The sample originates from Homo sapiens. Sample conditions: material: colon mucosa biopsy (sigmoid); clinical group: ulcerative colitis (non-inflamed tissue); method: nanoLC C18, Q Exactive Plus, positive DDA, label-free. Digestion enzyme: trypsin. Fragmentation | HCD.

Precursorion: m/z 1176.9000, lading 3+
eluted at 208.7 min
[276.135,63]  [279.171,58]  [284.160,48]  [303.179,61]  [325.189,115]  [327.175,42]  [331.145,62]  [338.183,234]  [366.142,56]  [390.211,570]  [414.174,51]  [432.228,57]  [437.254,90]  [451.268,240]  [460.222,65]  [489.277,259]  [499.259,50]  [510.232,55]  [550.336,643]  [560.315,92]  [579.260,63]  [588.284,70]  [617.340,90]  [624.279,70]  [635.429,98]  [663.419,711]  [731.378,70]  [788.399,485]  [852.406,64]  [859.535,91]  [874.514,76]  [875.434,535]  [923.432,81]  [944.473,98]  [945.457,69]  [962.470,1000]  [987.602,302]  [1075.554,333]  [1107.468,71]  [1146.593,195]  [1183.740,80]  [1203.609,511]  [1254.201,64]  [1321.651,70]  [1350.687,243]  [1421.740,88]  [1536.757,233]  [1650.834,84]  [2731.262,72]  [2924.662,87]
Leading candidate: MTGGLQTYASDQVQNNGLIDAFGALSSGNGAVSQR with an M+1 precursor
Assignment confidence: toss-up, 40%
Also possible: MTGGLQTYASDQVQNN(+0.98)GLIDAFGALSSGNGAVSQR, long shot, 35%; MTGGLQTYASDQVQN(+0.98)NGLIDAFGALSSGNGAVSQR, long shot, 5%
Neutral mass: 3527.678 Da (M+1 peak)
Fragment annotation, assuming the first: 962.470 is y10, 390.211 is y3, 875.434 is y9, 1203.609 is y13, 788.399 is y8, 1075.554 is y11, 489.277 is y4, 1350.687 is y14, 1536.757 is y16, 1146.593 is y12, 944.473 is y10-H2O, 560.315 is y5, 617.340 is y6, 1421.740 is y15, 923.432 is b9, 1107.468 is b11-H2O, 731.378 is y7, 588.284 is b6, 945.457 is y10-NH3, 460.222 is b5, 852.406 is b8, 276.135 is int(AFG), 303.179 is y2, 432.228 is a5, 414.174 is int(QNNG)